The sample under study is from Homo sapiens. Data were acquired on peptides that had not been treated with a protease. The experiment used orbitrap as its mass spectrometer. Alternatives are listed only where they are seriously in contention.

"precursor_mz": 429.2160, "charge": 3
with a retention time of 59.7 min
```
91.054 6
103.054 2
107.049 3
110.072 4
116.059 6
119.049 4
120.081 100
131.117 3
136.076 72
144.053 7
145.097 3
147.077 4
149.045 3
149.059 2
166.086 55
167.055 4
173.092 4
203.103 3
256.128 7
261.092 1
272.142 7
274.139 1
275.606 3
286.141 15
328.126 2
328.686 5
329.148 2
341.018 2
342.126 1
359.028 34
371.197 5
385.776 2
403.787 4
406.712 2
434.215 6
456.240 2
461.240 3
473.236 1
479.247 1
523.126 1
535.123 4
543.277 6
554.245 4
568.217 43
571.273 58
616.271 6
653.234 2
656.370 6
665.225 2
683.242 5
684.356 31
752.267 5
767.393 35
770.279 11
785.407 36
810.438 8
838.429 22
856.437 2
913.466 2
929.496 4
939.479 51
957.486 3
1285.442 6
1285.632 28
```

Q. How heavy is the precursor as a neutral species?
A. Neutral mass = 3 × (m/z − 1.00728) = 1284.626 Da.

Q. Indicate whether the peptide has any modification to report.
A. No, there is none to report.

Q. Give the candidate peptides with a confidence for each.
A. RYNHITATYF
Match confidence: 99%

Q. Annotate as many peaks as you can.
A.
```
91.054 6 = unassigned
103.054 2 = unassigned
107.049 3 = unassigned
110.072 4 = immonium H
116.059 6 = unassigned
119.049 4 = unassigned
120.081 100 = immonium F
131.117 3 = unassigned
136.076 72 = immonium Y
144.053 7 = unassigned
145.097 3 = TA-CO internal
147.077 4 = unassigned
149.045 3 = unassigned
149.059 2 = unassigned
166.086 55 = y1
167.055 4 = unassigned
173.092 4 = TA internal
203.103 3 = unassigned
256.128 7 = TAT-H2O internal
261.092 1 = unassigned
272.142 7 = unassigned
274.139 1 = TAT internal
275.606 3 = unassigned
286.141 15 = b4 2+
328.126 2 = unassigned
328.686 5 = unassigned
329.148 2 = y2
341.018 2 = unassigned
342.126 1 = unassigned
359.028 34 = unassigned
371.197 5 = unassigned
385.776 2 = unassigned
403.787 4 = unassigned
406.712 2 = unassigned
434.215 6 = b3
456.240 2 = unassigned
461.240 3 = unassigned
473.236 1 = unassigned
479.247 1 = b8 2+
523.126 1 = unassigned
535.123 4 = unassigned
543.277 6 = a4
554.245 4 = b4-NH3
568.217 43 = unassigned
571.273 58 = b4
616.271 6 = unassigned
653.234 2 = unassigned
656.370 6 = unassigned
665.225 2 = unassigned
683.242 5 = unassigned
684.356 31 = b5
752.267 5 = unassigned
767.393 35 = b6-H2O
770.279 11 = unassigned
785.407 36 = b6
810.438 8 = unassigned
838.429 22 = b7-H2O
856.437 2 = b7
913.466 2 = unassigned
929.496 4 = a8
939.479 51 = b8-H2O
957.486 3 = b8
1285.442 6 = unassigned
1285.632 28 = precursor
```